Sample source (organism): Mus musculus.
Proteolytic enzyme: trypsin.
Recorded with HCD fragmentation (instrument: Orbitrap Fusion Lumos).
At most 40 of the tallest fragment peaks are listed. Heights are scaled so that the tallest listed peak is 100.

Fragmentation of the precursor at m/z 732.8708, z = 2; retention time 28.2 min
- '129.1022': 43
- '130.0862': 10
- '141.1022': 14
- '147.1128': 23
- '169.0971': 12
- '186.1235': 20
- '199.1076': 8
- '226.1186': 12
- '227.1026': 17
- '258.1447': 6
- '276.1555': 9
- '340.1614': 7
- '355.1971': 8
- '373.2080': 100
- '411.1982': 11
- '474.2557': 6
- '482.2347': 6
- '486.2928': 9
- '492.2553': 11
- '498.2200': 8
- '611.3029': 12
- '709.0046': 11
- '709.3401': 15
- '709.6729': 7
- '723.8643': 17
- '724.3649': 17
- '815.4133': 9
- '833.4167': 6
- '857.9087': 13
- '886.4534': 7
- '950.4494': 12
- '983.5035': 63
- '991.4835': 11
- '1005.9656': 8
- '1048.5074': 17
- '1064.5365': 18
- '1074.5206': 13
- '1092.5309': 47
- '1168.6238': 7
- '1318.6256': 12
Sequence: LYDRDVASATPEK
ID confidence: 0.90
Other contenders: none
PTMs: none
Elemental formula: C63H101N17O23
Monoisotopic mass: 1463.7256 Da
Precursor error: +1.0 ppm
Explained intensity: 56%
Source protein: Polymerase delta-interacting protein 2 (Poldip2, Q91VA6)
Location: 102-114
Taxon: Mus musculus
Order not shown by the fragments: L1-A7, S8-A9
Matched peaks:
129.1022  y1-H2O+
130.0862  y1-NH3+
147.1128  y1+
199.1076  int TP
227.1026  int PE
258.1447  y2-H2O+
276.1555  y2+
355.1971  y3-H2O+
373.2080  y3+
474.2557  y4+
723.8643  prec-H2O++
724.3649  prec-H2O++ M+1
833.4167  b7+
991.4835  b9+
1064.5365  a10+
1074.5206  b10-H2O+
1092.5309  b10+
1318.6256  b12+